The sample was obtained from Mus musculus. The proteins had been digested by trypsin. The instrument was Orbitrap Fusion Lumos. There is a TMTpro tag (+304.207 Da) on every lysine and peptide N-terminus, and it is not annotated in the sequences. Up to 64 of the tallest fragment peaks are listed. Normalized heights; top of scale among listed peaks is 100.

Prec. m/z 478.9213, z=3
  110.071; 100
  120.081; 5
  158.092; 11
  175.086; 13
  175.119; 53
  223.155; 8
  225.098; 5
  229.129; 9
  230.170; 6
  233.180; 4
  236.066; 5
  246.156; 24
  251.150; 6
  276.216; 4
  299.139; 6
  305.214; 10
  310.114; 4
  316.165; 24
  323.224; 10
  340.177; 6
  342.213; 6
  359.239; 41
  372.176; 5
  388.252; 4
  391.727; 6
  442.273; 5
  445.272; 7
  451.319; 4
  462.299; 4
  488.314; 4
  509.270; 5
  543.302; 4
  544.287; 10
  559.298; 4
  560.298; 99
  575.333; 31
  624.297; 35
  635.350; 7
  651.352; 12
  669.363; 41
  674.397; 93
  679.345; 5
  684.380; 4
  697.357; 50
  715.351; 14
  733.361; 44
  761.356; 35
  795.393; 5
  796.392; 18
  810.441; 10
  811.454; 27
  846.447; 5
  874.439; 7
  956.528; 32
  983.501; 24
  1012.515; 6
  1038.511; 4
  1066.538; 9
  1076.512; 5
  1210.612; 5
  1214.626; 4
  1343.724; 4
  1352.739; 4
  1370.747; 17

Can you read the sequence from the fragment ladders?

Since the precursor at m/z 478.9213 has charge 3+, its neutral mass is 1433.742 Da.

The y-ion series, read from the C-terminus, with a start of 19.018 (water plus a proton):
y1 175.119: +156.101 = R
y2 246.156: +71.037 = A
y3 359.239: +113.083 = L/I
y? 674.397: +315.158 = an unassigned stretch
y? 811.454: +137.057 = H
y? 983.501: +172.047 = a gap consistent with D + G
Spacing between the final y ion and MH+: 451.25 = M(+15.99) with the terminal +304.21

Reading from the N-terminal end, the b series starts at a proton (1.007):
b2 509.270: +508.263 = a gap consistent with C + T, or G + M(+15.99), after taking off the terminal +304.21
b3 624.297: +115.027 = D
b4 761.356: +137.059 = H
b5 874.439: +113.083 = L/I
b? 1076.512: +202.073 = a gap consistent with A + M, or C + V, or D + S
Last b ion to MH+ minus water: 340.23 = an unassigned stretch

The complement of y 983.501 lies 57.01 from b 509.270: G

Sequence with mass gaps: M(ox)GDHL[202.073]LAR. I and L are not distinguished.

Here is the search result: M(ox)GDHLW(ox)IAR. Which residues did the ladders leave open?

The gap of 202.073 is W(ox), calculated 202.074.
Whole peptide: calculated 1433.741 Da, measured 1433.742.

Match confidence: 90%
Ion assignments:
110.071	immonium H
158.092	y1-NH3
175.119	y1
223.155	int(HL-CO)
229.129	y2-NH3
246.156	y2
251.150	int(HL)
305.214	whole tag
310.114	int(GDH)
316.165	int(LW(ox))
342.213	y3-NH3
359.239	y3
372.176	b4-H2O^2
445.272	b2-CH4SO
509.270	b2
543.302	y4-H2O
544.287	y4-NH3
560.298	b3-CH4SO
624.297	b3
674.397	y5
697.357	b4-CH4SO
733.361	a4
761.356	b4
810.441	b5-CH4SO
811.454	y6
846.447	a5
874.439	b5
983.501	y8
1012.515	b6-CH4SO
1076.512	b6